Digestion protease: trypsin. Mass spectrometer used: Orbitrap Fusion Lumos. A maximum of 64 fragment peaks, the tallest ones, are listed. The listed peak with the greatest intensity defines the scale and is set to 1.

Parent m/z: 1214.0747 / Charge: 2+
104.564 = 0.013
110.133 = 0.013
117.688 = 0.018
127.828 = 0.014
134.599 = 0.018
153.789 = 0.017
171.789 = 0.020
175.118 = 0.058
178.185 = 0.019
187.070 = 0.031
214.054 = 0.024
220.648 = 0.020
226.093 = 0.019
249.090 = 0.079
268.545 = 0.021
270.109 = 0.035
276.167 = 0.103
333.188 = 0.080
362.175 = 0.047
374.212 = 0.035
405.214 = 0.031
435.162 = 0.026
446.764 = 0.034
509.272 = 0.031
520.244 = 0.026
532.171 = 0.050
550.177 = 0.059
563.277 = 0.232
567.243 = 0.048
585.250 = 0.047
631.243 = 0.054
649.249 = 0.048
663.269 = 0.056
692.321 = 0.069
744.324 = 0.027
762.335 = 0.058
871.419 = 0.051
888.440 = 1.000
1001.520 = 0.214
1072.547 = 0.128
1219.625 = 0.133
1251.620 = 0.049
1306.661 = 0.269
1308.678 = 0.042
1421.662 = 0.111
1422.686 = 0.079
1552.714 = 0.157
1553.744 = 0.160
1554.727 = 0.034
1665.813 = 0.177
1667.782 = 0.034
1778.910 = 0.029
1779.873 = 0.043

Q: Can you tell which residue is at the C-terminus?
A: It is arginine (R).

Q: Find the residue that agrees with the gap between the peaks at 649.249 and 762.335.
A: A difference of 113.086 is observed; it matches leucine or isoleucine (L/I), residue mass 113.084.

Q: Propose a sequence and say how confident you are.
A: {"VDGETM(+15.99)IIMDSFALPVEGTETR": "very strong, 99%"}

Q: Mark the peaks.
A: {"y8": 888.440, "y12": 1306.661, "y5": 563.277, "y9": 1001.520, "y15": 1665.813, "y14": 1552.714, "y11": 1219.625, "y10": 1072.547, "y13": 1421.662, "y2": 276.167, "int. TM(+15.99)": 249.090, "y6": 692.321, "b7": 762.335, "y1": 175.118, "b6-H2O": 631.243, "y8-NH3": 871.419, "b6": 649.249, "b6-CH4SO": 585.250, "int. TM(+15.99)I": 362.175, "int. M(+15.99)II": 374.212, "int. GE": 187.070, "y3": 405.214, "y16": 1778.910, "b7-H2O": 744.324}

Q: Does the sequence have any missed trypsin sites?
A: Zero.